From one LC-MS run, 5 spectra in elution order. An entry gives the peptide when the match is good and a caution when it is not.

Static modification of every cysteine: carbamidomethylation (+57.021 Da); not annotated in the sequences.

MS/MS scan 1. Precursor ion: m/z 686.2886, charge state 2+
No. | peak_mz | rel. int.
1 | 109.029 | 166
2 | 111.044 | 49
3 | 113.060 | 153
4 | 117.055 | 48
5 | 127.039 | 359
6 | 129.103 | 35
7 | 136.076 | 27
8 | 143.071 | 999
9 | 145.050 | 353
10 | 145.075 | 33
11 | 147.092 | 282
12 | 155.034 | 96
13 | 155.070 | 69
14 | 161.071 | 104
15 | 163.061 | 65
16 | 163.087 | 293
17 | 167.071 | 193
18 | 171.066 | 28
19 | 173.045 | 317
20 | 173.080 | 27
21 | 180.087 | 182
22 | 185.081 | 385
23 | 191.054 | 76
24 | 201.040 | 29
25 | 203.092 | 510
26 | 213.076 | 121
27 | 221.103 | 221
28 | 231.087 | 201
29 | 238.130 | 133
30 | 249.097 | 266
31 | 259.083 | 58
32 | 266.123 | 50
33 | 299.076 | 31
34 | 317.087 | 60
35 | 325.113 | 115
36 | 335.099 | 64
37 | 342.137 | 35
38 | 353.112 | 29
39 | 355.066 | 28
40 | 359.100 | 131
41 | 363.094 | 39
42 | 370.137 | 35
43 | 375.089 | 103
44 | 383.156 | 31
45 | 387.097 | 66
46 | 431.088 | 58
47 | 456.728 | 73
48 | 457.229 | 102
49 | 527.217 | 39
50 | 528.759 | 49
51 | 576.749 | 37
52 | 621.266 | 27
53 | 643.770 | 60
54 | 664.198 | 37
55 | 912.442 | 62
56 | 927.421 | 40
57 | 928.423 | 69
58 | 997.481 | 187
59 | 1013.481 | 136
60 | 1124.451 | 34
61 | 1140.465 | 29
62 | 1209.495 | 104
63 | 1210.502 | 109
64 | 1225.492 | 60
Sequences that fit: no peptide assigned

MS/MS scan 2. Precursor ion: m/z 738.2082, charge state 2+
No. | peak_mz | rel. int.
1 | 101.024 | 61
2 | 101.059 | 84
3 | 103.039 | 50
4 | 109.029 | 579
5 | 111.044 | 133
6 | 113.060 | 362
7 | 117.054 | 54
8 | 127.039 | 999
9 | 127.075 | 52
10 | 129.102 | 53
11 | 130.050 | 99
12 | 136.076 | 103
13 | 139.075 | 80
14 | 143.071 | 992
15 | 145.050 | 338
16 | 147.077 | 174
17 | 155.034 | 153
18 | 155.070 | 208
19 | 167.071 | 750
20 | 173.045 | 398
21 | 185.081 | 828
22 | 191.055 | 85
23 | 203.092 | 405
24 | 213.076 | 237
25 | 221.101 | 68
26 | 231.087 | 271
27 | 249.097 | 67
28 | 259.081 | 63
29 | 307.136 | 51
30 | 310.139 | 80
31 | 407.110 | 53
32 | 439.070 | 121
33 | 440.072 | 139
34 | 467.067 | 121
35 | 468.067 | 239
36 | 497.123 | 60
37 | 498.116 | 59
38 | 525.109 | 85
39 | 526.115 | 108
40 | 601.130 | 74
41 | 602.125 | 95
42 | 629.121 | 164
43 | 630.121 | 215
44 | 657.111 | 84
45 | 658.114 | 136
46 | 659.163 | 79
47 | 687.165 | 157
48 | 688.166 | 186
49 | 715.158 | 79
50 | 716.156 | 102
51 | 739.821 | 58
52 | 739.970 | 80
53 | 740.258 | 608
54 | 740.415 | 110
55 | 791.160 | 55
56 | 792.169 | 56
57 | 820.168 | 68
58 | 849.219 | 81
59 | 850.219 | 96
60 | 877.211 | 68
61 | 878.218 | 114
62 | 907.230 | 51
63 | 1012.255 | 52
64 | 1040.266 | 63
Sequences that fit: none found

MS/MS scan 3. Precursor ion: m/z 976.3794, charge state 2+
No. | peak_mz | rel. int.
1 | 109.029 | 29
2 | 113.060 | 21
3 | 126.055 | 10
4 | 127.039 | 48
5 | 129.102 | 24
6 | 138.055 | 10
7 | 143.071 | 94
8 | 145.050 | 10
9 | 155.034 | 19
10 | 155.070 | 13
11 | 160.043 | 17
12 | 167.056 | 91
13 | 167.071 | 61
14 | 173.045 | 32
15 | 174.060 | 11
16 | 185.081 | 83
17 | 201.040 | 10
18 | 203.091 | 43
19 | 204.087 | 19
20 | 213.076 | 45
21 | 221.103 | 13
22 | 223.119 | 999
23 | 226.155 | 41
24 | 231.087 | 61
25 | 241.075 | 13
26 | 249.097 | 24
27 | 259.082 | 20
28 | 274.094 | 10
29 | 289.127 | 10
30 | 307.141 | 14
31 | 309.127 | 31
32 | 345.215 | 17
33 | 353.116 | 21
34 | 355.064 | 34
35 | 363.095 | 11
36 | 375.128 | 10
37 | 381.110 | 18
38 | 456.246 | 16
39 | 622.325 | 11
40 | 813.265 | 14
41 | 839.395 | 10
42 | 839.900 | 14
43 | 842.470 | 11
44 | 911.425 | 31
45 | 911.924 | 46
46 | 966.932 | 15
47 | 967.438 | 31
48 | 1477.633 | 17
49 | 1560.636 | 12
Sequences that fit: unassigned

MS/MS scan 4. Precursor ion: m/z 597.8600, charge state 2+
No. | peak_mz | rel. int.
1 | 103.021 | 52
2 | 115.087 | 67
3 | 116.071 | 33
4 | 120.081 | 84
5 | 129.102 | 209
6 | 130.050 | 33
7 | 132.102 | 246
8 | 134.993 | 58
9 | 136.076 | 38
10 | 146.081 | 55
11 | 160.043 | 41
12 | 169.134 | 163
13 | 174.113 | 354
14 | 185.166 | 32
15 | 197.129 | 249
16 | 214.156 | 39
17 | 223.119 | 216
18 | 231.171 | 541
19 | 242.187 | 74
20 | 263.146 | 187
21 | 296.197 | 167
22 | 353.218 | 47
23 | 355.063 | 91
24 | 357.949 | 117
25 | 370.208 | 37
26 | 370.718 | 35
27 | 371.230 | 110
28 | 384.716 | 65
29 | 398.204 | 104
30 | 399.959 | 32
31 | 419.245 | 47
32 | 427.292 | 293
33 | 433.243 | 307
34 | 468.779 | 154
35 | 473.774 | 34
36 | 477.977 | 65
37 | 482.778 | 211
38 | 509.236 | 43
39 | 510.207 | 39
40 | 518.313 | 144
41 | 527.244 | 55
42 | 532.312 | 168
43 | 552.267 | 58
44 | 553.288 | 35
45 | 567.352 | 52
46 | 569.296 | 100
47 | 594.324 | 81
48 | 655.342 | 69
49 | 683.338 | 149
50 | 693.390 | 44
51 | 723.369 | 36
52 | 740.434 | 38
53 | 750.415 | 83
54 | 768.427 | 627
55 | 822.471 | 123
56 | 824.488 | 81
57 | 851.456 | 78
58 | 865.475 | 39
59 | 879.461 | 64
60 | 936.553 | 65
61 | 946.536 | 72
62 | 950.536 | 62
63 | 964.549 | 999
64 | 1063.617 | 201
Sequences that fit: {"IKEPGSGVPVVL": "95%"}
Marked peaks: {"132.102": "y1", "169.134": "int(VP-CO)", "197.129": "int(VP)", "231.171": "y2", "242.187": "b2", "296.197": "int(VPV)", "353.218": "b3-H2O", "371.230": "b3", "384.716": "b8^2", "398.204": "int(PGSGV)", "427.292": "y4", "433.243": "b9^2", "473.774": "b10-H2O^2", "482.778": "b10^2", "532.312": "b11^2", "594.324": "b6-H2O", "740.434": "a8", "750.415": "b8-H2O", "768.427": "b8", "824.488": "y9", "865.475": "b9", "936.553": "a10", "946.536": "b10-H2O", "964.549": "b10", "1063.617": "b11"}

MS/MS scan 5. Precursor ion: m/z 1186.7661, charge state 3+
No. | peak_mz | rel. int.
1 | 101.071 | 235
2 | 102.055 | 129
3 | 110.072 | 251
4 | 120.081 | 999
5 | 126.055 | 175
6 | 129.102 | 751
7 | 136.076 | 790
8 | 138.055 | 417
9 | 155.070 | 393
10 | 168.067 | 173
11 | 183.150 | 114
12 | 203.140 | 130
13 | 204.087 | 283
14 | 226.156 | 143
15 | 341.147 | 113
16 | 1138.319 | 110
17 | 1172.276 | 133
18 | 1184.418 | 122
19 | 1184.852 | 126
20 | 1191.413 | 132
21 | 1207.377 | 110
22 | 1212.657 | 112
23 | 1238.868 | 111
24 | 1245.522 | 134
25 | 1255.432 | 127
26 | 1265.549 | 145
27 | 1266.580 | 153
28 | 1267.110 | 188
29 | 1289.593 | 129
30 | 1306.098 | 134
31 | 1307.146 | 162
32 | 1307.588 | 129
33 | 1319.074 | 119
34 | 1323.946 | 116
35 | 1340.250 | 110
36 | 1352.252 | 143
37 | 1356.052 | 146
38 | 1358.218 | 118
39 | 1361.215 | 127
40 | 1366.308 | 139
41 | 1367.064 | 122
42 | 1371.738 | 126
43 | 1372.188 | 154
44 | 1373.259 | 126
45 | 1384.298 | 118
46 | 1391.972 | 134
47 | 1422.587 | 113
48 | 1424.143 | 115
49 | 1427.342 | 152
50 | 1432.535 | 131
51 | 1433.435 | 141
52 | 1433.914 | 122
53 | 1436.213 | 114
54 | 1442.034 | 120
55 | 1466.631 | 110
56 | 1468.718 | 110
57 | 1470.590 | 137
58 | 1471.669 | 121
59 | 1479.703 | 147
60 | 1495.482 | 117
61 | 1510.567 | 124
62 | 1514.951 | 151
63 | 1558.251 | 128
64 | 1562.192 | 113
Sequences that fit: unassigned

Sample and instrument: Species of origin: Homo sapiens. The sample: genotype: CPE knockout. The peptides were measured without protease digestion. Spectrometer: Orbitrap Exploris 480.